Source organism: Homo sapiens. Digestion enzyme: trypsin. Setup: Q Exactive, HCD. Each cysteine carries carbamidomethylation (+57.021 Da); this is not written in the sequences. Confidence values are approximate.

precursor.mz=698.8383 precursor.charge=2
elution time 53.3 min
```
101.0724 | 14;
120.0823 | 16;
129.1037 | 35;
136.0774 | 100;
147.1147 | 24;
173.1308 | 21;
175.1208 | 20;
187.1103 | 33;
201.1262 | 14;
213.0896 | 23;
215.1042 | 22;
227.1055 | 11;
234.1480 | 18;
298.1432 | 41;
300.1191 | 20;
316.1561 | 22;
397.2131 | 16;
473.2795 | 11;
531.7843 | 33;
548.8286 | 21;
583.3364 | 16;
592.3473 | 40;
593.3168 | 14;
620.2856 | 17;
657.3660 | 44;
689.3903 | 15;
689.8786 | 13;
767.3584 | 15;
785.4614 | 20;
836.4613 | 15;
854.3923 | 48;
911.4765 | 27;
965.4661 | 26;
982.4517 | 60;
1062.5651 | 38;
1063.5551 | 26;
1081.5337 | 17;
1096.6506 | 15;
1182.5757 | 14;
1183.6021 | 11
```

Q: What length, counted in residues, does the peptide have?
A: A total of 12 residues.

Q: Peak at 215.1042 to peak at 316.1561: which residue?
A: The interval measures 101.0519 and matches threonine (T), residue mass 101.0477.

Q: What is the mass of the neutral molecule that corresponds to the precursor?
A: Using (m/z − 1.00728) × 2, the mass is 1395.662 Da.

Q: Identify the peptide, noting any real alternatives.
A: DVTVQSFGWSDR, probability 99%

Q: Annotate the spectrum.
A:
982.45 → y8
854.39 → y7
298.14 → b3-H2O
187.11 → a2
316.16 → b3
215.10 → b2
175.12 → y1
620.29 → y5
1081.53 → y9
120.08 → imm. F
397.21 → b4-H2O
767.36 → y6
101.07 → imm. Q
1182.58 → y10

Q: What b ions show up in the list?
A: b2 and b3.

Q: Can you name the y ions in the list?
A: y1, y5, y6, y7, y8, y9 and y10.

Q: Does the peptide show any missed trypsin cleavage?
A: None present.

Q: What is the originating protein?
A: Protein FAM98A (FAM98A, Q8NCA5), residues 227 to 238 (other genes whose proteins hold it: 1).